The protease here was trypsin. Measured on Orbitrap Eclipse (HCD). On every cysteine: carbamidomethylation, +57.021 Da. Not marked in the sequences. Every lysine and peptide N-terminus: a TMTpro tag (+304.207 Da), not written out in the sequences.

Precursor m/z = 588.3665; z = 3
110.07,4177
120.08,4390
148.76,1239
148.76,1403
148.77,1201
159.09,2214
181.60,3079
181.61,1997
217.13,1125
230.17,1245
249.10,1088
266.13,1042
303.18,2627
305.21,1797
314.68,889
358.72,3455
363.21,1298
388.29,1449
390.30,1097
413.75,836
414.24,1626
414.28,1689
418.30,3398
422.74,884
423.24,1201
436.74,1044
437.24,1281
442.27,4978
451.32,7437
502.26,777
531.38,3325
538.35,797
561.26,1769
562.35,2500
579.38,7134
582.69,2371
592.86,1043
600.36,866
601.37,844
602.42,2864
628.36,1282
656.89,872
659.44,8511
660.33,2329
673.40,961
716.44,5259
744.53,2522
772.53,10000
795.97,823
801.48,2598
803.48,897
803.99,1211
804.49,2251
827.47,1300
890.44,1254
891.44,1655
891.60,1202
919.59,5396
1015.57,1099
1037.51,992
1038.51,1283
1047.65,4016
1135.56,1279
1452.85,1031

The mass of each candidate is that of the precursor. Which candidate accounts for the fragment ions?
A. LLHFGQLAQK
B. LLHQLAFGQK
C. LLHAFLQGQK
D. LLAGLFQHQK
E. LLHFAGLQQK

D

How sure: 99%
What each peak is: 110.07 [imm H]; 120.08 [imm F]; 266.13 [internal QH]; 305.21 [tag ion]; 358.72 [y3^2]; 390.30 [a1]; 414.24 [y4-17^2]; 418.30 [b1]; 451.32 [y1]; 531.38 [b2]; 562.35 [y2-17]; 579.38 [y2]; 582.69 [prec-17^3]; 592.86 [b8^2]; 602.42 [b3]; 656.89 [b9^2]; 659.44 [b4]; 673.40 [y9^2]; 716.44 [y3]; 744.53 [a5]; 772.53 [b5]; 827.47 [y4-17]; 891.60 [a6]; 919.59 [b6]; 1047.65 [b7]